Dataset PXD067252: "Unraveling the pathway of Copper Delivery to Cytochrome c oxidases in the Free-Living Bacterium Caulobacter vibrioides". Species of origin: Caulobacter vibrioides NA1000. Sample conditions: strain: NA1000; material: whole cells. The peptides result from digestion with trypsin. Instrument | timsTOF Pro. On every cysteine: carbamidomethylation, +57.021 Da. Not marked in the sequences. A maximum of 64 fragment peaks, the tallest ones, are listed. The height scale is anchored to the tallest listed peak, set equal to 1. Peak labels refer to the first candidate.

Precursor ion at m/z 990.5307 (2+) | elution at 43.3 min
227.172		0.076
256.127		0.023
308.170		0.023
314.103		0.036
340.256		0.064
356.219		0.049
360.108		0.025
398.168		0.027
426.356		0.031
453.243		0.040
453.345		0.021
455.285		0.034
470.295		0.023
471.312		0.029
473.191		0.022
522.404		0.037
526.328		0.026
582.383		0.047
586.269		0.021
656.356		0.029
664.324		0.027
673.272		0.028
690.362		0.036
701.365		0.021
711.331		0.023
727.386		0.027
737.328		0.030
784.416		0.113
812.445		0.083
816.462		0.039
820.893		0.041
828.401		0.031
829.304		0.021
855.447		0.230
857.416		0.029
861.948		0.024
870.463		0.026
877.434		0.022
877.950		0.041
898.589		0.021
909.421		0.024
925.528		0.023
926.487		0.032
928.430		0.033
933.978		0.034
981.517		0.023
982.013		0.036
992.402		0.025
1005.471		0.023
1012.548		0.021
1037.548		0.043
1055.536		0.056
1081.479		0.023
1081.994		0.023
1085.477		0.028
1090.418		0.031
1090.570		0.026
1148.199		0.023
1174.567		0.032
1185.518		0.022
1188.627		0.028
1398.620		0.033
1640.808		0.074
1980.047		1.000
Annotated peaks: 656.36: y6+, 727.39: y7+, 784.42: y8+, 855.45: y9+, 926.49: y10+, 1055.54: y11+, 1640.81: y16+, 820.89: y16++, 877.43: y17++, 933.98: y18++, 227.17: b2+, 340.26: b3+, 453.35: b4+, 582.38: b5+, 812.45: b7+, 925.53: b8+, 981.52: parent-H2O++, 982.01: parent-NH3++, 1980.05: parent+, 308.17: int HGL, 356.22: int IIE
Sequence: ILIIEDDLEAAGAMAHGLK (high, 99%)
PTMs: none; Calculated monoisotopic mass: 1979.0398 Da; Precursor error: +3.6 ppm; Neutral mass: 1979.047 Da; Order not fixed by the main ion series: M14-K19